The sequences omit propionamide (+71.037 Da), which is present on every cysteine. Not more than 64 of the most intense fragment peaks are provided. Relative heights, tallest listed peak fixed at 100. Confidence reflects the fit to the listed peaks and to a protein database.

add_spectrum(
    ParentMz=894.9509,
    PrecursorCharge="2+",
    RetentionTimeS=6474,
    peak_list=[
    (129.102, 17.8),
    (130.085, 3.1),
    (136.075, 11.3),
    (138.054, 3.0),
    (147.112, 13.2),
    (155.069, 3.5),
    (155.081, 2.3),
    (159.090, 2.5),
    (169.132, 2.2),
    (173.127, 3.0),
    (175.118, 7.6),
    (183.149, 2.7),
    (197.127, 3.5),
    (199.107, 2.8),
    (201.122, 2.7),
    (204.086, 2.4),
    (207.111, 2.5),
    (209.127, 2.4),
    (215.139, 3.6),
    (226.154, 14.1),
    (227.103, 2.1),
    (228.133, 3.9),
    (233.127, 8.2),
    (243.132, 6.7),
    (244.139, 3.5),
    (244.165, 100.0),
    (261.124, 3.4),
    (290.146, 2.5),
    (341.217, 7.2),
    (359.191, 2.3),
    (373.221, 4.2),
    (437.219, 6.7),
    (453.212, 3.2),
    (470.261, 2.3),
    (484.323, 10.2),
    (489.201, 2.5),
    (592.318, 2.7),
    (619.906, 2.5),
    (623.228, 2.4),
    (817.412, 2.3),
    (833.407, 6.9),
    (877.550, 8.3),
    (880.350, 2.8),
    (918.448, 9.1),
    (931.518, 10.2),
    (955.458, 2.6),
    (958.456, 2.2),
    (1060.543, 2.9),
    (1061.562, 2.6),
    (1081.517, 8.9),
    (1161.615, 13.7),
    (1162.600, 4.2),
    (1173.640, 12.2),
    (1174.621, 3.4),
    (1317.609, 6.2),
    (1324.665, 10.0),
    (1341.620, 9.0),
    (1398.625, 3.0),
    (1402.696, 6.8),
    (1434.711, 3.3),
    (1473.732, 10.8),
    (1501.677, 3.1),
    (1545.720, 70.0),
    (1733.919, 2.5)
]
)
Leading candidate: FGPYYTEPVIAGLDPK, carrying a sodium ion in place of a proton (+21.982 Da) at an undetermined site (confidence 0.40)
Observed mass: 1787.887 Da
Fragment assignments:
y1-H2O: 129.102
y1-NH3: 130.085
immonium Y: 136.075
y1: 147.112
internal GP: 155.081
internal PV-CO: 169.132
internal PV: 197.127
y2-H2O: 226.154
internal PY-CO: 233.127
y2: 244.165
internal PY: 261.124
internal VIAG: 341.217
y3: 359.191
b7: 880.350
y11: 1161.615
b12: 1317.609
y12: 1324.665
b14: 1545.720

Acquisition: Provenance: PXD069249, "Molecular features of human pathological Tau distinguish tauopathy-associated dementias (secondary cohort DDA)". Origin (species): Homo sapiens. Conditions of this sample: material: brain tissue, Brodmann area 39; extract: sarkosyl-insoluble fraction; clinical group: progressive supranuclear palsy. Digest: trypsin. Instrument: Q Exactive HF; fragmentation: HCD.